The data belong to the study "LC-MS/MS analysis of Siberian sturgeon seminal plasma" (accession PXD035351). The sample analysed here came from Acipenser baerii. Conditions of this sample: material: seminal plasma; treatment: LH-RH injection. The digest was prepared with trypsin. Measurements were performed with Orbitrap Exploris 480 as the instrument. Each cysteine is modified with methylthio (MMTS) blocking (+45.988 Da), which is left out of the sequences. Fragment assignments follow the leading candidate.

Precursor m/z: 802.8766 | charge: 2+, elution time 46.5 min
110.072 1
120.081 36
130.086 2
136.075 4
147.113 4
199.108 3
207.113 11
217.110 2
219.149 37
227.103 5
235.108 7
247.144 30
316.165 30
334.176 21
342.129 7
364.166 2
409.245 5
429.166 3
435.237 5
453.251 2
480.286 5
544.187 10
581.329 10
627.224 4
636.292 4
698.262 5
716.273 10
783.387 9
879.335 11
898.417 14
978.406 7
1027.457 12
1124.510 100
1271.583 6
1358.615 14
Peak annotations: 120.081 [Imm-F] | 130.086 [y1-NH3] | 136.075 [Imm-Y] | 147.113 [y1] | 199.108 [PE-CO internal] | 207.113 [FS-CO internal] | 219.149 [a2] | 227.103 [PE internal] | 235.108 [FS internal] | 247.144 [b2] | 316.165 [b3-H2O] | 334.176 [b3] | 342.129 [PED internal] | 409.245 [y3] | 480.286 [y4] | 544.187 [PEDSD internal] | 581.329 [y5] | 636.292 [y11++] | 783.387 [y7] | 898.417 [y8] | 1027.457 [y9] | 1124.510 [y10] | 1271.583 [y11] | 1358.615 [y12]
Leading candidate: VFSFPEDSDTAYVK
Confidence: 99%
Other contenders: none in contention
Modifications: none
Elemental formula: C74H105N15O25
Calculated mass: 1603.7406 Da
Error: -1.2 ppm
Matched intensity: 88%
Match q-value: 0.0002
Neutral mass: 1603.739 Da
Residues whose order the peaks leave open: V1-F2, S8-D9, Y12-V13